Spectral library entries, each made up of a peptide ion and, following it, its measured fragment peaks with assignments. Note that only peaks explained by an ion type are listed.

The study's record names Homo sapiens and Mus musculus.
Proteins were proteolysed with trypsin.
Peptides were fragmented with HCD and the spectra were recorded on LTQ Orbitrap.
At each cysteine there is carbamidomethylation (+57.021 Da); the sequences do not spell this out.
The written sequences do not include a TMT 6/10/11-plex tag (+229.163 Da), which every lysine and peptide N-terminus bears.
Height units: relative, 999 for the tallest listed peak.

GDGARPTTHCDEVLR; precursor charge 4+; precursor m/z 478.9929
110.071	999	H immonium
112.087	61	R-NH3 immonium
133.043	282	C(cam) immonium
158.092	109	y1-NH3
171.113	40	PT-CO internal
175.119	492	y1
199.107	30	PT internal
201.123	27	EV-CO internal
217.081	28	DE-CO internal
229.118	36	EV internal
230.170	193	cleaved tag
245.076	114	DE internal
271.176	164	y2-NH3
276.065	116	CD internal
285.167	32	GAR internal
287.191	35	b1
288.203	158	y2
298.097	24	HC internal
343.692	209	b5++
344.145	57	DEV internal
370.245	32	y3-NH3
387.271	218	y3
402.218	303	b2
405.107	203	CDE internal
433.737	91	b7-H2O++
442.742	75	b7++
459.240	168	b3
464.718	37	y7++
466.551	112	b11+++
484.261	220	b8-H2O++
493.266	211	b8++
498.303	127	y4-H2O
502.281	77	a4
504.175	45	CDEV internal
516.313	378	y4
530.277	105	b4
552.790	27	b9-H2O++
561.795	158	b9++
631.339	359	y5
669.350	191	b5-NH3
699.323	79	b11++
774.346	48	y6-NH3
791.369	444	y6
928.428	48	y7
985.523	26	b8
Certainty: 99%